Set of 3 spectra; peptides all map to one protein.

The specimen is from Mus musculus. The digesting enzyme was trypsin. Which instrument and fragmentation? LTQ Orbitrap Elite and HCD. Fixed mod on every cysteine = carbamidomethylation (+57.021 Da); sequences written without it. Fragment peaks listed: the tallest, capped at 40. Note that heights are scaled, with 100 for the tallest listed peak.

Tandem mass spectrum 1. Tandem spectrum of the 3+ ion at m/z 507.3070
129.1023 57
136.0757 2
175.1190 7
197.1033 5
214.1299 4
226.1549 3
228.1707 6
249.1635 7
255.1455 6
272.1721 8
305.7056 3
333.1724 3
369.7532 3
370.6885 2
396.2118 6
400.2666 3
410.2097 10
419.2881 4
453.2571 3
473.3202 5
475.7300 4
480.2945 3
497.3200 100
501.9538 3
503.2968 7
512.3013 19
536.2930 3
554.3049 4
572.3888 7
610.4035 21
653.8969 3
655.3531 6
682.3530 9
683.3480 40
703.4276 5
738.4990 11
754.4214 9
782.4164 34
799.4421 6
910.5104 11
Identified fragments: y1 +R 175.1190; y2 +P 272.1721; y3 +K 400.2666; y4 +P 497.3200; y4 2+ 249.1635; y5 +I 610.4035; y5 2+ 305.7056; y6 +K 738.4990; y6 2+ 369.7532; y7 2+ +V 419.2881; y12 2+ 653.8969; b2 +GR 214.1299; b5 +PAA 453.2571; b6 +T 554.3049; b7 +E 683.3480; b8 +V 782.4164; b9 +K 910.5104; b10 2+ +I 512.3013; y2-NH3 255.1455; y4-NH3 480.2945; b2-NH3 197.1033; b6-H2O 536.2930; b7-H2O 2+ 333.1724; b10-H2O 2+ 503.2968; a7 655.3531; a8 754.4214; PK internal 226.1549; VK internal 228.1707
Putative IDs:
- GRPAATEVKIPKPR | very high

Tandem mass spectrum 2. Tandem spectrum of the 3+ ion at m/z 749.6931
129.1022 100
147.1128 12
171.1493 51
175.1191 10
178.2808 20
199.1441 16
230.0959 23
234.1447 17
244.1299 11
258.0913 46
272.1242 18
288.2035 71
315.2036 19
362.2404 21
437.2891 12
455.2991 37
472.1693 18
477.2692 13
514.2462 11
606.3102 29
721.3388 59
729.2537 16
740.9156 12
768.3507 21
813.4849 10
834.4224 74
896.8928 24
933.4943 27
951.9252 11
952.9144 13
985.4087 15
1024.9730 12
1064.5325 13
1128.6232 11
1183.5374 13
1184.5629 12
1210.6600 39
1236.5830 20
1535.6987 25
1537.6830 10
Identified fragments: y1 +K 147.1128; y2 +S 234.1447; y3 +K 362.2404; y4 +D 477.2692; y5 +E 606.3102; y6 +D 721.3388; y7 +I 834.4224; y8 +V 933.4943; y9 +M 1064.5325; y11 +GD 1236.5830; y14 +PSD 1535.6987; y14 2+ 768.3507; y16 2+ +PC 896.8928; y18 2+ +KQ 1024.9730; b2 +VV 199.1441; b4 +KQ 455.2991; b11 1183.5374; y1-H2O 129.1022; y17-H2O 2+ 951.9252; b4-H2O 437.2891; a2 171.1493; PC-CO internal 230.0959; DK internal 244.1299; PC internal 258.0913; PSDGD internal 472.1693; KQPC internal 514.2462
Putative IDs:
- VVKQPCPSDGDMVIDEDKSK | very high

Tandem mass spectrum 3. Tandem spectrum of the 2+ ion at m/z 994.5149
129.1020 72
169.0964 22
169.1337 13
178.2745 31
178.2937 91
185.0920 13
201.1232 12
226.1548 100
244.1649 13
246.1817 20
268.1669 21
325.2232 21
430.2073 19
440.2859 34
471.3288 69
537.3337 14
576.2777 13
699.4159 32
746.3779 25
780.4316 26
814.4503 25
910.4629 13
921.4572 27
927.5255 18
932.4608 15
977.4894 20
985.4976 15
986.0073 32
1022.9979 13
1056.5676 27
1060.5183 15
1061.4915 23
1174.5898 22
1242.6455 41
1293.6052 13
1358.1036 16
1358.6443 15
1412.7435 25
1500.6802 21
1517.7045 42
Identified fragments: y2 +VK 246.1817; y4 +PK 471.3288; y6 +NN 699.4159; y7 +D 814.4503; y8 +I 927.5255; y9 +E 1056.5676; y10 +W 1242.6455; y12 +GL 1412.7435; b5 576.2777; b7 +GL 746.3779; b8 +W 932.4608; b9 +E 1061.4915; b10 +I 1174.5898; b13 +DNN 1517.7045; b16 2+ +PKV 921.4572; y1-H2O 129.1020; b2-NH3 169.0964; b4-NH3 430.2073; b13-NH3 1500.6802; precursor-H2O 2+ 985.4976; precursor-NH3 2+ 986.0073; PK internal 226.1548; PKV internal 325.2232
Putative IDs:
- KGFNEGLWEIDNNPKVK | very high

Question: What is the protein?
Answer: PC4 and SFRS1-interacting protein (Psip1, Q99JF8).

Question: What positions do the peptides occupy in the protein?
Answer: KGFNEGLWEIDNNPKVK (75-91), GRPAATEVKIPKPR (180-193), VVKQPCPSDGDMVIDEDKSK (198-217).

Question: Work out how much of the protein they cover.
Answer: Coverage by residue: 51 of 528 (10%).